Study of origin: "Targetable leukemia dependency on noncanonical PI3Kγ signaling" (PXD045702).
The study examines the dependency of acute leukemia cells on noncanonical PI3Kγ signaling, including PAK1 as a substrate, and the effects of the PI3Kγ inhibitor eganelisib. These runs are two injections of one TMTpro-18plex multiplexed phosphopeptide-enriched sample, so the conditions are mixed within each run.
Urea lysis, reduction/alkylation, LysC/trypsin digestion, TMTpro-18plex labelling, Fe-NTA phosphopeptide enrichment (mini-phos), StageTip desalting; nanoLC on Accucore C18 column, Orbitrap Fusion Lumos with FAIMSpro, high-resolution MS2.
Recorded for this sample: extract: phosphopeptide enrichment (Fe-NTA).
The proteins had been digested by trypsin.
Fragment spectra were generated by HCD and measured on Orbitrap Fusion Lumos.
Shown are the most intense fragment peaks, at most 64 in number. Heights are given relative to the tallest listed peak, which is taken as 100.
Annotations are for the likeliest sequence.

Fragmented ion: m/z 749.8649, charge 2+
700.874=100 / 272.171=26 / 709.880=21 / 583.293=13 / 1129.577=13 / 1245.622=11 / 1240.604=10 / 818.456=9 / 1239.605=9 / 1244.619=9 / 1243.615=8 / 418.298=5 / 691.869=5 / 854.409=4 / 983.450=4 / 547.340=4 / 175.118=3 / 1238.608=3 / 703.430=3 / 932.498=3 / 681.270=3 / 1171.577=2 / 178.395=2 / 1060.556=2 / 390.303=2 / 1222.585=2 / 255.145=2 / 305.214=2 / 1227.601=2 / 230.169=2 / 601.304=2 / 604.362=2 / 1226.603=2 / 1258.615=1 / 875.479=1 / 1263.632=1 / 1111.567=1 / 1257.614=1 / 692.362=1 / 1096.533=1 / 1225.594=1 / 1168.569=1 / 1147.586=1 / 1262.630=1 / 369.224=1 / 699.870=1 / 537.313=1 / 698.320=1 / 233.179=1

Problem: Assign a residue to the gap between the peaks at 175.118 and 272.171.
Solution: The spacing comes out at 97.053. That corresponds to proline (P), residue mass 97.053.

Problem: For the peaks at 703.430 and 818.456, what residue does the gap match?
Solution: Between the peaks lies a gap of 115.026, matching aspartate (D), for which the residue mass is 115.027.

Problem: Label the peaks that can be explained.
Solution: 175.118 is y1 | 272.171 is y2 | 681.270 is y6 | 418.298 is b1 | 547.340 is b2 | 604.362 is b3 | 703.430 is b4 | 818.456 is b5 | 875.479 is b6 | 932.498 is b7 | 1060.556 is b8 | 255.145 is y2-NH3 | 583.293 is y6-H3PO4 | 698.320 is y7-H3PO4 | 854.409 is y9-H3PO4 | 983.450 is y10-H3PO4 | 1129.577 is b9-H3PO4 | 390.303 is a1 | 700.874 is parent-H3PO4 2+ | 305.214 is tag ion

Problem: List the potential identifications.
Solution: {"[TMTpro]-LEGVDGGQS[Phospho]PR": "99%"}